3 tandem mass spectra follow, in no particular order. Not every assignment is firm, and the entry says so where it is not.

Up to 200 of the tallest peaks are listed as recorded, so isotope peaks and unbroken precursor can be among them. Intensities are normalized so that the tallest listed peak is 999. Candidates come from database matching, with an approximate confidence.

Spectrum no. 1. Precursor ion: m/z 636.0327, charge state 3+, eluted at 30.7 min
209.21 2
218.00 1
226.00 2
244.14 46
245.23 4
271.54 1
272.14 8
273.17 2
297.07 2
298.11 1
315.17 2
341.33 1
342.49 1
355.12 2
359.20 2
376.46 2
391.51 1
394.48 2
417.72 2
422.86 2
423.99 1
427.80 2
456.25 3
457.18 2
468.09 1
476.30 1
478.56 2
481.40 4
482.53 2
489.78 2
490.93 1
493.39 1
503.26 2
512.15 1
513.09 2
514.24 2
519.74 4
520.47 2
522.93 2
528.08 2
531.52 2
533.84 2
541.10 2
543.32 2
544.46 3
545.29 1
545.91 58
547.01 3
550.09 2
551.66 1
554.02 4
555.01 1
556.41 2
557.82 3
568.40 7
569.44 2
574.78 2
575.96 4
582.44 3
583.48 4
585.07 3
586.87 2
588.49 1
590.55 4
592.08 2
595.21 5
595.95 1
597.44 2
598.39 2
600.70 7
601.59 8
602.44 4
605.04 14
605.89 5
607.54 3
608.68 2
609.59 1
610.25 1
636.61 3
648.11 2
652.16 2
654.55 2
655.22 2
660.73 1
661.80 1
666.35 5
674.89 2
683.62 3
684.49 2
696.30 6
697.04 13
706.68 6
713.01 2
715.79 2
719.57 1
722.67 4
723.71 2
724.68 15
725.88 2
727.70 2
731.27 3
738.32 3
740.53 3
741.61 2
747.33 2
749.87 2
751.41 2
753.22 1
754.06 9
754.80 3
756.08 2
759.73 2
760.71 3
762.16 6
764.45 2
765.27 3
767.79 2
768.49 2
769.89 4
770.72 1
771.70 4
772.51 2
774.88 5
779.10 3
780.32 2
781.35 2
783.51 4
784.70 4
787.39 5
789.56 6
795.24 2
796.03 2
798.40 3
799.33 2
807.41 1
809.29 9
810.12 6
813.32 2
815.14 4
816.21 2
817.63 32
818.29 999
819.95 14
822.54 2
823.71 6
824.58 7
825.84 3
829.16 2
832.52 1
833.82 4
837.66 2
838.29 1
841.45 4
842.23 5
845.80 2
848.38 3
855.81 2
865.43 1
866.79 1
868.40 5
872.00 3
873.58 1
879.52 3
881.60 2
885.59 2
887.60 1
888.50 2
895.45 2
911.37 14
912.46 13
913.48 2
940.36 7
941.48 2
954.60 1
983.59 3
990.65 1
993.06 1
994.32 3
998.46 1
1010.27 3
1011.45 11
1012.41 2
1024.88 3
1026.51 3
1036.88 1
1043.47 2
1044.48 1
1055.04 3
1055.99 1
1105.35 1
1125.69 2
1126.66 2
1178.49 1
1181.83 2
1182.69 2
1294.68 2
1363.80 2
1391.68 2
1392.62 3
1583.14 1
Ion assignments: no assignments
Possible identities: no peptide assigned
Precursor neutral mass: 1905.076 Da

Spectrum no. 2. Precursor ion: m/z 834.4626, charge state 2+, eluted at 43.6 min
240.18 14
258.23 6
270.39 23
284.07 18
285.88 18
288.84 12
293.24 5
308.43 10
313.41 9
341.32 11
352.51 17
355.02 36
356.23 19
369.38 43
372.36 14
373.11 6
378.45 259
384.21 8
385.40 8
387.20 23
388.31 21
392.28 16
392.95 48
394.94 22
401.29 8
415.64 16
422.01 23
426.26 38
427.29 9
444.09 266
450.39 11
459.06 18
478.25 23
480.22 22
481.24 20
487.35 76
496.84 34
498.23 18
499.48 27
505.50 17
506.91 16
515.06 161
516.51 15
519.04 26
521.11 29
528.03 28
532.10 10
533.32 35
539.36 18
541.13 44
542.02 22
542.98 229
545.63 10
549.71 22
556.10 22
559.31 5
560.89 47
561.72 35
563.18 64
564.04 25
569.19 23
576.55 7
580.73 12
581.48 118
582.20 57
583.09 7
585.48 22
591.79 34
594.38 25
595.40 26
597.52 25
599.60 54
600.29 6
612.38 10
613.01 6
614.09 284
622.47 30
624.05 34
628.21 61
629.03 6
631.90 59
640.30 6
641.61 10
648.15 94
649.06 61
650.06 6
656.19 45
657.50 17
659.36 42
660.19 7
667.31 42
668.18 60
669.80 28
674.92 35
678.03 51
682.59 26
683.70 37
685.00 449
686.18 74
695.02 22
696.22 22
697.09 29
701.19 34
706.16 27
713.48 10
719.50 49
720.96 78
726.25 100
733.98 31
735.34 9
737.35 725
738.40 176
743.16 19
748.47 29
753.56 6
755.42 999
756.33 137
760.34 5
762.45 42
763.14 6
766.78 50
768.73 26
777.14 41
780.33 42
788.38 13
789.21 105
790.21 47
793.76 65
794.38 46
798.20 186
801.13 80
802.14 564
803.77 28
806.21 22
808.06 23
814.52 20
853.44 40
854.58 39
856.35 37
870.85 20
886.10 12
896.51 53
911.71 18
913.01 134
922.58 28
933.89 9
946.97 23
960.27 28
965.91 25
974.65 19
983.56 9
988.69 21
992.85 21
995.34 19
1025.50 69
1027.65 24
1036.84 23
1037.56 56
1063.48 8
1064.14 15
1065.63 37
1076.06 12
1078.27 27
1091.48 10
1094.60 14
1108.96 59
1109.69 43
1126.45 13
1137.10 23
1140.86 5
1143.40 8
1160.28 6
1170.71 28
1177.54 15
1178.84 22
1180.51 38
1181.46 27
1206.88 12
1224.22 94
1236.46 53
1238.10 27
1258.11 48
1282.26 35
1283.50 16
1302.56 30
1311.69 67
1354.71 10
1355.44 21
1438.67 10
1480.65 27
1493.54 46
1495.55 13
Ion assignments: y6 at 755.42, y12++ at 648.15, b5 at 542.98, b6 +A at 614.09, b7 +A at 685.00, b8 +L at 798.20, b9 +D at 913.01, b14 at 1493.54, b3-H2O at 355.02, a5 at 515.06, y3 or b4 at 444.09, b12 or y11 at 1224.22, b7 isotope at 686.18, y6 isotope at 756.33
Possible identities: {"[Carbamidomethyl]-ISDAVAALDPVDLRR": 0.70}
Precursor neutral mass: 1666.911 Da

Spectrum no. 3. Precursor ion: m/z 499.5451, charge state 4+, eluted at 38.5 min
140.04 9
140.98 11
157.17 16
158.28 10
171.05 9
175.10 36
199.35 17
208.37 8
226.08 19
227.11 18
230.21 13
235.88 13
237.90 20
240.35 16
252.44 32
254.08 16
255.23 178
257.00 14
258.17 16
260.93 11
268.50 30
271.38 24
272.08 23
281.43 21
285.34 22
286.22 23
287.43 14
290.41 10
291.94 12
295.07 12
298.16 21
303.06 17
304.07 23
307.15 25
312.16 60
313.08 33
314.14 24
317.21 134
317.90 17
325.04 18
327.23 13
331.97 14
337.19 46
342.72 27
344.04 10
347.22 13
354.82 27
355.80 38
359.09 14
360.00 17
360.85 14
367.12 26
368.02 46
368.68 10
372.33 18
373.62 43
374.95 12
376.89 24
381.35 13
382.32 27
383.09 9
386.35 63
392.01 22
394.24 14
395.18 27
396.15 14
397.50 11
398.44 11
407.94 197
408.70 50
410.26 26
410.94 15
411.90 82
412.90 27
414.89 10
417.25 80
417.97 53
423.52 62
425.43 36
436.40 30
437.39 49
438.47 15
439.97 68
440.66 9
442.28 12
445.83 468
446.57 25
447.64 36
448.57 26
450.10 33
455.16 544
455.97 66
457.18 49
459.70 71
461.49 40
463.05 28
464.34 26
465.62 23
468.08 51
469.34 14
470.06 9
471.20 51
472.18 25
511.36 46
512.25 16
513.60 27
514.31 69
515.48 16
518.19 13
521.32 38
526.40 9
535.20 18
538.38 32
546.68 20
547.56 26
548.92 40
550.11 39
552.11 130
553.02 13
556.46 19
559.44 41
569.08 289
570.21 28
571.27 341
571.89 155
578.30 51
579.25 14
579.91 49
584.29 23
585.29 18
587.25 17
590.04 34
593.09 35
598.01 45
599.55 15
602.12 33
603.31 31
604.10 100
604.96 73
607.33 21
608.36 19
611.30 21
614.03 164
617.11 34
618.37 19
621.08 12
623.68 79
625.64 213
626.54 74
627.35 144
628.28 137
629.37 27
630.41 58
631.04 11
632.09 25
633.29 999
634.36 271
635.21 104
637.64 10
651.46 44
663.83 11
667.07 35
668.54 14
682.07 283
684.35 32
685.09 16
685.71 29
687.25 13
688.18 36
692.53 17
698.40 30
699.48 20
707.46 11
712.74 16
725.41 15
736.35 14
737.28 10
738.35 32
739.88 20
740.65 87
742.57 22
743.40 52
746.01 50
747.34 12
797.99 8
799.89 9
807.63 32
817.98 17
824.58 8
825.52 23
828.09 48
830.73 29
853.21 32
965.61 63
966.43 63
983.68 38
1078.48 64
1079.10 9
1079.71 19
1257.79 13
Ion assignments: y5 at 633.29, y5++ at 317.21, y14+++ at 571.27, y15+++ +K at 614.03, b2 +[Carbamidomethyl]-VK at 285.34, b3 +P at 382.32, b8 at 965.61, b9++ +H at 552.11, b10++ +F at 625.64, b11++ +L at 682.07, b11+++ at 455.16, y5 isotope at 634.36
Possible identities: {"[Carbamidomethyl]-VKPQLLKTHFLPLM[Oxidation]EK": 0.85}
Protein match: Ryanodine receptor 2 (Ryr2, E9Q401) | Position in protein: 3309-3324 | Precursor neutral mass: 1994.151 Da | Stretches of unproven order: Q4-T8, P12-K16

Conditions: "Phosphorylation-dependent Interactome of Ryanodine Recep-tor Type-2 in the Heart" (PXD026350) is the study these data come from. Material from Mus musculus was analysed. Sample conditions: material: heart ventricle lysate. Proteolytic enzyme: trypsin. Mass spectrometer: LTQ Orbitrap Discovery. Fragmentation method: CID. Expect fragment mass errors of up to 0.5 m/z.